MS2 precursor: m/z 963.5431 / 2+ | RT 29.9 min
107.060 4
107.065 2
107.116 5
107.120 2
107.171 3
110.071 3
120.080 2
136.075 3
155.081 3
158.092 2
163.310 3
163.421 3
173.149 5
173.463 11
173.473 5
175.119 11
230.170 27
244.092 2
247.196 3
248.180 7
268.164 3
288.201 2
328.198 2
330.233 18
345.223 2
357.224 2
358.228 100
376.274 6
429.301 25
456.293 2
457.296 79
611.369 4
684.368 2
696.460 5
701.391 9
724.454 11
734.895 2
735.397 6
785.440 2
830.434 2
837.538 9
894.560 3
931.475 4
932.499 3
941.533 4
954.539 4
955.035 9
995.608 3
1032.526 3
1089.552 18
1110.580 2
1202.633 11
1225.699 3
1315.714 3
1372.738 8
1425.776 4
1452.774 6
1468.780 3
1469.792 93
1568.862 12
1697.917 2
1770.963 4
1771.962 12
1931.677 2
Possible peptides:
#1 [+229.1629]-QVPGLLGTTENELGLR (confidence 99%)
Formula: C81[13C]4H145N22[15N]O27; Precursor mass error: -3.5 ppm; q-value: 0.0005; From protein: Formate dehydrogenase (FDH, G0SGU4); Residues: 17-32; Organism: Chaetomium thermophilum
Fragment matches:
| m/z | ion |
|---|---|
| 155.08 | int(PG) |
| 158.09 | y_1-NH3+ |
| 175.12 | y_1+ |
| 230.17 | intact tag |
| 244.09 | int(EN) |
| 268.16 | int(PGL) |
| 288.20 | y_2+ |
| 328.20 | y_3-NH3+ |
| 330.23 | a_1+ |
| 345.22 | y_3+ |
| 358.23 | b_1+ |
| 429.30 | a_2+ |
| 457.30 | b_2+ |
| 611.37 | b_4+ |
| 684.37 | y_6-NH3+ |
| 696.46 | a_5+ |
| 701.39 | y_6+ |
| 724.45 | b_5+ |
| 735.40 | y_14++ |
| 830.43 | y_7+ |
| 837.54 | b_6+ |
| 894.56 | b_7+ |
| 931.48 | y_8+ |
| 954.54 | parent-H2O++ |
| 955.04 | parent-NH3++ |
| 995.61 | b_8+ |
| 1032.53 | y_9+ |
| 1089.55 | y_10+ |
| 1202.63 | y_11+ |
| 1225.70 | b_10+ |
| 1315.71 | y_12+ |
| 1372.74 | y_13+ |
| 1452.77 | y_14-NH3+ |
| 1468.78 | b_12+ |
| 1469.79 | y_14+ |
| 1568.86 | y_15+ |

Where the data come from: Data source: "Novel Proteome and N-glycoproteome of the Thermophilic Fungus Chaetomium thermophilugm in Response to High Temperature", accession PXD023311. Taxonomy: Thermochaetoides thermophila. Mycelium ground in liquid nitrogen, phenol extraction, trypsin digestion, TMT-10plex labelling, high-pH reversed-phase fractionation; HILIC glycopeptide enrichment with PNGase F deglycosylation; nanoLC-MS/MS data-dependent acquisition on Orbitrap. Sample conditions: strain: CGMCC 3.17990; material: mycelium; medium: CCM medium; time: 3 days growth; temperature: 30, 50 and 55 °C mixed in one TMT set; fraction: 5. Enzymatic digestion was performed using trypsin. Measured on Q Exactive Plus (HCD).